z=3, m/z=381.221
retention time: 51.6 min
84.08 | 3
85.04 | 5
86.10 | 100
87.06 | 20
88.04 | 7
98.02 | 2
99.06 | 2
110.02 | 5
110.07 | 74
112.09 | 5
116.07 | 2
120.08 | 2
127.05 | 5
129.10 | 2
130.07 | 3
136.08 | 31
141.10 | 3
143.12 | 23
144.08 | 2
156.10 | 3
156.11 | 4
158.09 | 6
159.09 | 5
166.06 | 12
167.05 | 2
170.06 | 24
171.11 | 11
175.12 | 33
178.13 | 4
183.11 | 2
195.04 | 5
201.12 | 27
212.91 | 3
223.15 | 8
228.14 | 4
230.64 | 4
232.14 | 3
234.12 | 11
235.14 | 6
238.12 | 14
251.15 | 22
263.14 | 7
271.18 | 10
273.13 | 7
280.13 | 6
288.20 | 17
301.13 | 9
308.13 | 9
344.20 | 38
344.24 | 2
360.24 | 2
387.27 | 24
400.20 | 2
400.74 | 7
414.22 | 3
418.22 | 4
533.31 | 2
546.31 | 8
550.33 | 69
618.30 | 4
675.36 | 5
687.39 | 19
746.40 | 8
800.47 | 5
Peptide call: NGGILHYVLR, probability 99%
Formula: C52H84N16O13 | Calculated monoisotopic mass: 1140.6404 Da | Intensity explained: 73% | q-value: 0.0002
Peak annotations:
  86.10 imm. L/I
  110.07 imm. H
  550.33 y4
  344.20 y5²⁺
  175.12 y1
  136.08 imm. Y
  387.27 y3
  143.12 int(GI-CO)
  251.15 int(LH)
  87.06 a1
  687.39 y5
  288.20 y2
  171.11 int(GI)
  271.18 y2-NH3
  301.13 int(HY)
  223.15 int(LH-CO)
  273.13 int(HY-CO)
  263.14 int(YV)
  400.74 y6²⁺
  158.09 y1-NH3
  235.14 int(YV-CO)
  112.09 imm. R-NH3
  800.47 y6
  228.14 int(GGI)
  414.22 int(LHY)
  400.20 int(HYV)
  144.08 a2
  533.31 y4-NH3

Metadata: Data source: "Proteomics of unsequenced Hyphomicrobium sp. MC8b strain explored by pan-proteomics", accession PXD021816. The analysed material came from Hyphomicrobium sp. MC8b. Cell pellets lysed in LDS buffer with bead beating; short SDS-PAGE, single gel band in-gel trypsin digestion; nanoLC C18 90-min gradient on Q Exactive HF, Top20 data-dependent HCD, label-free quantification. Conditions of this sample: strain: MC8b; material: cells; medium: mineral minimal medium; time: exponential phase; genome: PRJEB40967. Proteins were cut into peptides with trypsin. Tandem mass spectra were obtained on Q Exactive HF.